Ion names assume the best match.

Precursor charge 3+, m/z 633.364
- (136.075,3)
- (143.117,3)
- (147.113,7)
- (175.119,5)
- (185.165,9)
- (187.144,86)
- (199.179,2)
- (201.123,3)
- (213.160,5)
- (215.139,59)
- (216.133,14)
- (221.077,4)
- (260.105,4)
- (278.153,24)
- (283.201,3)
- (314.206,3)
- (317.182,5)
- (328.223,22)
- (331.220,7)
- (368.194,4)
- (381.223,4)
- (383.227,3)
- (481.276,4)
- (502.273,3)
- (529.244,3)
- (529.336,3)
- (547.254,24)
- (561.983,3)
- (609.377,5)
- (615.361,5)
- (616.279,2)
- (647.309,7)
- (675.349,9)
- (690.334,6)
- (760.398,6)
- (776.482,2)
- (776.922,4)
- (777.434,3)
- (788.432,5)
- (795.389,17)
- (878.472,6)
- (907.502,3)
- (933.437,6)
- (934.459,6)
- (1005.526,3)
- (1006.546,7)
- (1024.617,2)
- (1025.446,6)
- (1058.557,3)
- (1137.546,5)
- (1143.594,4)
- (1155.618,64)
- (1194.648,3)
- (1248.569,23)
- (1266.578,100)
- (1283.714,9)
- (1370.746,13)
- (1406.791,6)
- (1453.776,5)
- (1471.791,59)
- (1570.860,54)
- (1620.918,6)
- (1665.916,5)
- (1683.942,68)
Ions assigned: 147.113 is y1, 185.165 is internal-LV-CO, 187.144 is a2, 201.123 is internal-VT, 213.160 is internal-LV, 215.139 is b2, 216.133 is internal-SK, 278.153 is y2, 314.206 is internal-LVT, 317.182 is internal-TSK, 328.223 is b3, 368.194 is internal-PGNV, 481.276 is internal-PGNVI, 529.244 is y5-H2O, 547.254 is y5, 561.983 is y16^3, 675.349 is y6, 776.922 is y15-H2O^2, 788.432 is y7, 1058.557 is y10, 1155.618 is y11, 1283.714 is y12, 1370.746 is y13, 1453.776 is y14-H2O, 1471.791 is y14, 1570.860 is y15, 1620.918 is b16, 1683.942 is y16
Proposed peptide: TLLVTSKPGNVIKPGDMK
Reliability: 99%
Mods: none
Theoretical neutral mass: 1897.0707 Da
Explained intensity: 67%
Source protein: DnaJ homolog subfamily A member 1 (NEMVEDRAFT_v1g241689, A7RZ26)
Species: Nematostella vectensis
Precursor neutral mass: 1897.070 Da
Order not shown by the fragments: T1-L2, G9-V11, P14-D16

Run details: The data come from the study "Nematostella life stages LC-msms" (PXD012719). Taxonomy: Nematostella vectensis. Proteins were cut into peptides with trypsin. Instrument = Q Exactive. Charge deconvolution was applied to those fragments whose charge was readable.